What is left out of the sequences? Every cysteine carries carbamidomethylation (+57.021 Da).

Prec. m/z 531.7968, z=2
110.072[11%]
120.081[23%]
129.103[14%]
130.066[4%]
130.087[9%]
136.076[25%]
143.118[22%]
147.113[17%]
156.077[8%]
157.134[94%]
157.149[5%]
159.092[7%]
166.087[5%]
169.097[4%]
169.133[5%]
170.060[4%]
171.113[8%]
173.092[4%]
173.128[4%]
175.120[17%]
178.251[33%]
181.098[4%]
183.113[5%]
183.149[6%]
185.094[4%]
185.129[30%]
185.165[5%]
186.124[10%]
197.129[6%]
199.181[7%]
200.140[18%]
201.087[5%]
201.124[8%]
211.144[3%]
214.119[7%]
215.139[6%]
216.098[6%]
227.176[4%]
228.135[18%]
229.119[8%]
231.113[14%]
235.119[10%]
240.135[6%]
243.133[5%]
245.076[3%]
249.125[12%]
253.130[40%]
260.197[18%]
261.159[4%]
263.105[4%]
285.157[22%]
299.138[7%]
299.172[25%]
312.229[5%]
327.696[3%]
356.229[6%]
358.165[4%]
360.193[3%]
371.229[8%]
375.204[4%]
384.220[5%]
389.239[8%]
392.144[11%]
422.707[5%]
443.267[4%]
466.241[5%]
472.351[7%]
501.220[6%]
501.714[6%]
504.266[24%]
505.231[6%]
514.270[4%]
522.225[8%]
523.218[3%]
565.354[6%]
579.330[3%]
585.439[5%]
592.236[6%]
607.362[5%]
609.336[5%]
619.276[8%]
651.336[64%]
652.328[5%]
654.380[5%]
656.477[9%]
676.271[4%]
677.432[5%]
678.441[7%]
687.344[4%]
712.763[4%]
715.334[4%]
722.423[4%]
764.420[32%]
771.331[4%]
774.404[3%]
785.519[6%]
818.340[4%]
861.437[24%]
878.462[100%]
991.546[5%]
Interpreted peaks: imm. F at 120.08 | y1-H2O at 129.10 | y1-NH3 at 130.09 | y1 at 147.11 | a2 at 157.13 | b2 at 185.13 | int. LN-CO at 200.14 | int. EL-CO at 215.14 | int. LN at 228.14 | int. EL at 243.13 | int. DE at 245.08 | y2 at 260.20 | int. LF at 261.16 | int. FD at 263.11 | b3 at 299.17 | y3-H2O at 371.23 | int. NLF at 375.20 | y3 at 389.24 | int. FDE at 392.14 | y4 at 504.27 | int. LFDE at 505.23 | y5 at 651.34 | y6 at 764.42 | y7-NH3 at 861.44 | y7 at 878.46 | y8 at 991.55
Candidates, best first:
- ALNLFDELK [almost certain, 99%]
Mods: none
Elemental formula: C49H79N11O15
Calculated monoisotopic mass: 1061.5757 Da
Precursor mass error: +3.1 ppm
Intensity explained: 51%
Cleavages seen: 8 of 8
Precursor neutral mass: 1061.579 Da
Residues the ladder does not order: none

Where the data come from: Taxonomy: Moorella thermoacetica ATCC 39073. For digestion, trypsin was used. The instrument in this experiment was Orbitrap Fusion Lumos; ions were fragmented by HCD.